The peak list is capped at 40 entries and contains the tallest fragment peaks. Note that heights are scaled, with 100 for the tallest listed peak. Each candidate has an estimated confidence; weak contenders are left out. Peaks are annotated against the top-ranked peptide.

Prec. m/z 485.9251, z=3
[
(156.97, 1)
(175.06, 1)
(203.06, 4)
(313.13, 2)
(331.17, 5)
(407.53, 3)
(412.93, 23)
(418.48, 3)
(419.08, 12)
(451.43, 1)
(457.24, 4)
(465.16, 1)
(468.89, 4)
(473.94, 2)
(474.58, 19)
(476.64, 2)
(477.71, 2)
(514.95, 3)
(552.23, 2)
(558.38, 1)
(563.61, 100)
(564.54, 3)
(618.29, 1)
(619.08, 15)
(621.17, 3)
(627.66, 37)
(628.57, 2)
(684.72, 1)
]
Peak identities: y10++ 514.95, y11++ 563.61, y12++ 627.66, b2+ 203.06, b3+ 331.17
Peptide call: SDQPNAEVAGAIRK, fairly high, 90%
Molecular formula: C60H102N20O22
Share of listed intensity explained: 58%
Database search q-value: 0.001
Source protein: Phosphate-binding protein PstS (BAE27_10160, A0A1E7YL86)
Residues: 308-321
Neutral mass: 1454.753 Da

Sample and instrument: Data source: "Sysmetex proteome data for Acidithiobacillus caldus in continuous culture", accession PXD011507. The biological material was derived from Acidithiobacillus caldus. Reference proteome of the acidophilic sulfur-oxidising bacterium Acidithiobacillus caldus grown axenically in continuous culture, part of a biomining project studying planktonic and biofilm cells of single and mixed acidophile cultures on chalcopyrite. Sample conditions: strain: DSM 8584; genome: GCF_000175575.2; setting: axenic continuous culture, 38 °C; medium: Mackintosh basal salt medium with 5 mM potassium tetrathionate, pH 2.0. The digest was prepared with trypsin. Acquisition details: instrument LTQ Orbitrap Elite, fragmentation CID. Low-resolution MS/MS; allow 0.5 m/z on fragment masses.